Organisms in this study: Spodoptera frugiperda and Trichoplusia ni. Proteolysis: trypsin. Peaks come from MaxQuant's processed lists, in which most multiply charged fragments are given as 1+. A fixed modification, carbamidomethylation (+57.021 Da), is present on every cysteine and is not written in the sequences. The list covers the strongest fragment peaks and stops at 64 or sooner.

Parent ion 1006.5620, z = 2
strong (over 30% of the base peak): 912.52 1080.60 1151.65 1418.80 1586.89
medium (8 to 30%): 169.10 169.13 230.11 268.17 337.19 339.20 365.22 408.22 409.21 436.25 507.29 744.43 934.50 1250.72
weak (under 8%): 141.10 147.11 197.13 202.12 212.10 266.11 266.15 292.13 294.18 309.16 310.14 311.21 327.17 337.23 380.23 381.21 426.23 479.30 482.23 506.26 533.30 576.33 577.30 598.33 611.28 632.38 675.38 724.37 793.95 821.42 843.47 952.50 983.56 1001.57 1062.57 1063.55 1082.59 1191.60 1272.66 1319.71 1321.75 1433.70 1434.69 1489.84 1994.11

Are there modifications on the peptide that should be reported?
Modifications to report: none.

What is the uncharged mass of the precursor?
Taking the proton mass 1.00728 off the m/z and then multiplying by 2 gives 2011.109 Da.

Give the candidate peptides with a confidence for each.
{"QTPVPAPAVAPAPAPASASAIK": "high, 99%"}

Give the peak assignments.
141.10 = internal-PA-CO | 147.11 = y1 | 169.10 = internal-PA | 169.13 = internal-PV-CO | 197.13 = internal-PV | 202.12 = a2 | 212.10 = b2-H2O | 230.11 = b2 | 266.15 = internal-PAP | 268.17 = internal-VPA | 294.18 = internal-PVP | 309.16 = b3-H2O | 310.14 = b3-NH3 | 327.17 = b3 | 337.19 = internal-PAPA | 339.20 = internal-APAV | 365.22 = internal-PVPA | 408.22 = b4-H2O | 409.21 = b4-NH3 | 426.23 = b4 | 436.25 = internal-PAPAV | 506.26 = b5-NH3 | 507.29 = internal-PAPAVA | 533.30 = internal-PVPAPA | 577.30 = b6-NH3 | 744.43 = y8 | 793.95 = y18²⁺ | 912.52 = y10 | 983.56 = y11 | 1080.60 = y12 | 1082.59 = b12-H2O | 1151.65 = y13 | 1250.72 = y14 | 1321.75 = y15 | 1418.80 = y16 | 1489.84 = y17 | 1586.89 = y18

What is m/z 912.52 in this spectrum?
m/z 912.52 is labelled y10, which refers to the last 10 residues (PAPASASAIK), charge 1+.

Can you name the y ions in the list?
y1, y8, y10, y11, y12, y13, y14, y15, y16, y17 and y18.

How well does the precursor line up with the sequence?
The computed m/z is 1006.5624; the error is therefore -0.4 ppm.